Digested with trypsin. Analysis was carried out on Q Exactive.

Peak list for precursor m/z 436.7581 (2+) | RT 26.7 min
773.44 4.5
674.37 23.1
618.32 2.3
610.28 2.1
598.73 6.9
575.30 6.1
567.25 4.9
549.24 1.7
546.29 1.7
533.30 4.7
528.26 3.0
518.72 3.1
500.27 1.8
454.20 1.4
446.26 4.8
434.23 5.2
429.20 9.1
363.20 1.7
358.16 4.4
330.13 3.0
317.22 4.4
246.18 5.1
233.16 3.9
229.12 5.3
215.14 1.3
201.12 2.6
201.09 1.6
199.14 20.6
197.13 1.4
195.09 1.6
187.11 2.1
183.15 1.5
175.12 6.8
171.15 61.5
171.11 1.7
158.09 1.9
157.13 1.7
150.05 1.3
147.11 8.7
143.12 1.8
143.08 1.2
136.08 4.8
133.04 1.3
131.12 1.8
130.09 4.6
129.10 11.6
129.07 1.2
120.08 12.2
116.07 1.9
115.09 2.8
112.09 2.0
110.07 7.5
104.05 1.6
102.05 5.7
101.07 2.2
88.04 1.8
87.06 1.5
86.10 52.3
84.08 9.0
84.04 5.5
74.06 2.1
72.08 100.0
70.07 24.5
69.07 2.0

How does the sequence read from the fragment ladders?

The precursor has m/z 436.7581 and charge 2+, which gives a neutral mass of 871.502 Da.

y ions read from the C-terminal end; the starting point is water plus a proton (19.018):
y1 147.11: +128.09 = K
y2 246.18: +99.07 = V
y3 317.22: +71.04 = A
y4 446.26: +129.04 = E
y5 575.30: +129.04 = E
y6 674.37: +99.07 = V
y7 773.44: +99.07 = V
The last y ion falls 99.07 short of MH+, which corresponds to V

With a calculated mass of 871.501 Da, VVVEEAVK is the matched peptide.

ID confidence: 0.99
Explained peaks: imm. V at 72.08 | imm. E-H2O at 84.04 | imm. K-NH3 at 84.08 | imm. E at 102.05 | y1-H2O at 129.10 | y1-NH3 at 130.09 | int AV-CO at 143.12 | y1 at 147.11 | int AV at 171.11 | a2 at 171.15 | b2 at 199.14 | int EA at 201.09 | int VE-CO at 201.12 | int VE at 229.12 | y2 at 246.18 | y3 at 317.22 | int EEA at 330.13 | int VEE at 358.16 | int VEEA at 429.20 | y4 at 446.26 | y5 at 575.30 | y6 at 674.37 | y7 at 773.44